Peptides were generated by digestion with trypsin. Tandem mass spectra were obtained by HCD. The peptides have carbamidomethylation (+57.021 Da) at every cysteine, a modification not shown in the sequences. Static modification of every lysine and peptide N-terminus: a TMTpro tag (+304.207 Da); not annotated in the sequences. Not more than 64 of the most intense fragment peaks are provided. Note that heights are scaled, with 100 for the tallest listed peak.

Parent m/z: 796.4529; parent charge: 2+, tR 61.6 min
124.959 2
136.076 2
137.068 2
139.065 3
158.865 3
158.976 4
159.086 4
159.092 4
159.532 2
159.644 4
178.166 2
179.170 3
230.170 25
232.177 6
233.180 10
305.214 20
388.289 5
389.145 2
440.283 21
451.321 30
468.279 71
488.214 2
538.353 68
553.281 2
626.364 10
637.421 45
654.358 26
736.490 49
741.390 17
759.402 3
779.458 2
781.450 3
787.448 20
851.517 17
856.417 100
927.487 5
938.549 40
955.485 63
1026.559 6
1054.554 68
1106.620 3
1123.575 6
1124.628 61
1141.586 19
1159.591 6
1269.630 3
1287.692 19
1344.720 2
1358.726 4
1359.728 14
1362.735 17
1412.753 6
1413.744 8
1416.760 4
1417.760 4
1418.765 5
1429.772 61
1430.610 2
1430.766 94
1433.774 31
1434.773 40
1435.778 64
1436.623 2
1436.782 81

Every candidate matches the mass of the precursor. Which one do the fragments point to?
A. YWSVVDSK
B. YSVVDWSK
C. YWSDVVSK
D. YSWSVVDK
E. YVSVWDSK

C, namely YWSDVVSK.

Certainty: secure
Labelled peaks: 136.076: imm. Y, 159.092: imm. W, 305.214: whole tag, 389.145: int. WSD, 440.283: a1+, 451.321: y1+, 468.279: b1+, 488.214: int. WSDV, 538.353: y2+, 626.364: a2+, 637.421: y3+, 654.358: b2+, 736.490: y4+, 741.390: b3+, 787.448: precursor-H2O++, 851.517: y5+, 856.417: b4+, 927.487: a5+, 938.549: y6+, 955.485: b5+, 1026.559: a6+, 1054.554: b6+, 1106.620: y7-H2O+, 1123.575: b7-H2O+, 1124.628: y7+, 1141.586: b7+